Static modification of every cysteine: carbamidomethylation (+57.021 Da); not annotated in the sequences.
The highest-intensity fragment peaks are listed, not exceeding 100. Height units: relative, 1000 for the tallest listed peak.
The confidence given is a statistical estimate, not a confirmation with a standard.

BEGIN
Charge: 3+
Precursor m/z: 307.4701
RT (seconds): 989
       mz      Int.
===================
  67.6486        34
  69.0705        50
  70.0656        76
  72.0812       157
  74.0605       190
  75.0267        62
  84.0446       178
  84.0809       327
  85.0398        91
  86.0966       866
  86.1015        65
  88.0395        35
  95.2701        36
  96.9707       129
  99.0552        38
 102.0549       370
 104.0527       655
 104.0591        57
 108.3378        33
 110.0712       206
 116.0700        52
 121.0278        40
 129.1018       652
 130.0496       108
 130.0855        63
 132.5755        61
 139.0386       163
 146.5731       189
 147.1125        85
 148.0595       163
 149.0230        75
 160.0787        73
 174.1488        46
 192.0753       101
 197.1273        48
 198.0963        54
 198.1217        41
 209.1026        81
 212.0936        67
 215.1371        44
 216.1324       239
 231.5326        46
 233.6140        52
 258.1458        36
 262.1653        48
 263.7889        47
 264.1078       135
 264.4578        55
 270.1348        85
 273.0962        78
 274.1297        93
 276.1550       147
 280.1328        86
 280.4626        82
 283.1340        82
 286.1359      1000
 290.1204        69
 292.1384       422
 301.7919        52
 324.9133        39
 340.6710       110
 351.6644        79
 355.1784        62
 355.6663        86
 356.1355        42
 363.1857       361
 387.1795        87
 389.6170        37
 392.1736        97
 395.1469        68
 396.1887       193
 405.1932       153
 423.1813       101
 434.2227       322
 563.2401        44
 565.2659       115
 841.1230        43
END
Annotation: imm E-H2O at 84.0446; imm K-NH3 at 84.0809; imm E at 102.0549; imm M at 104.0527; imm H at 110.0712; y1-H2O at 130.0496; y1 at 148.0595; y4-NH3²⁺ at 209.1026; y2-H2O at 258.1458; y5-H2O²⁺ at 274.1297; y2 at 276.1550; y5²⁺ at 283.1340; parent-CH4SO³⁺ at 286.1359; b3-CH4SO at 292.1384; parent-NH3³⁺ at 301.7919; y6²⁺ at 351.6644; b3 at 356.1355; y3 at 363.1857; b7²⁺ at 387.1795; b4-CH4SO at 423.1813; y4 at 434.2227; y5 at 565.2659
Proposed peptide: M[+15.9949]AHMASKE - 98%
Mods: oxidation on M1
Calculated mass: 919.3892 Da
Explained intensity: 47%
Taxon: Homo sapiens

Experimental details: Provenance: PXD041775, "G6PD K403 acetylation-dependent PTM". Sample source (organism): Homo sapiens. The sample: strain: HEK293T; material: immunoprecipitated Flag-tagged G6PD (gel band); extract: anti-Flag immunoprecipitation, in-gel tryptic digest. Digestion of the proteins employed trypsin. Instrument = Q Exactive; fragmentation = HCD.